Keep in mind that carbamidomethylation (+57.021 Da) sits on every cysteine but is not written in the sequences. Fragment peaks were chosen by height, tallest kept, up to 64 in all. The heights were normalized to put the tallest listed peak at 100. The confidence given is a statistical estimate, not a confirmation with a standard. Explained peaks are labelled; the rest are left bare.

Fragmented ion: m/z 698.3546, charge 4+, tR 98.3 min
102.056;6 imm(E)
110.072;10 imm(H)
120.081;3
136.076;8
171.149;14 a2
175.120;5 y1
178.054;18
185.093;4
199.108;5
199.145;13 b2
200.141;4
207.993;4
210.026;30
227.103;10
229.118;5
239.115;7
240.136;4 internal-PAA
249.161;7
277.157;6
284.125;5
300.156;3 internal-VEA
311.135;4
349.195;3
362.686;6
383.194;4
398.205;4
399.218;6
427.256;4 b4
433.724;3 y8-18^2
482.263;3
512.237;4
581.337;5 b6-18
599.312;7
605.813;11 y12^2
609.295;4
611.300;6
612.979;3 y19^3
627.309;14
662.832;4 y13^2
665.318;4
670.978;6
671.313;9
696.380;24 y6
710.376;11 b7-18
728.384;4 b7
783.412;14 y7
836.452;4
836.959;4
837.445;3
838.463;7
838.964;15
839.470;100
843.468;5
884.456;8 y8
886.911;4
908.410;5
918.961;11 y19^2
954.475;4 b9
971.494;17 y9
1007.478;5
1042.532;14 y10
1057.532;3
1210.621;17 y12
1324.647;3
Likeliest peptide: VVVEATEPEPSGSIANPAASTSPSLSHR (confidence 0.90)
Modified residues: none
Molecular formula: C118H192N34O44
Precursor error: +2.2 ppm
Explained intensity: 37%
Cleavages seen: 12 of 27
Protein's organism: Homo sapiens

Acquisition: Sample organism: Homo sapiens. Sample conditions: material: cultured cells; method: SILAC triplex (light, medium, heavy), Q Exactive HCD DDA; mixed cell types: embryonic stem cells, embryonic stem cell-derived MSC, bone marrow-derived MSC; extract: cytosolic protein fraction; fraction: 3. Precursors were fragmented using HCD.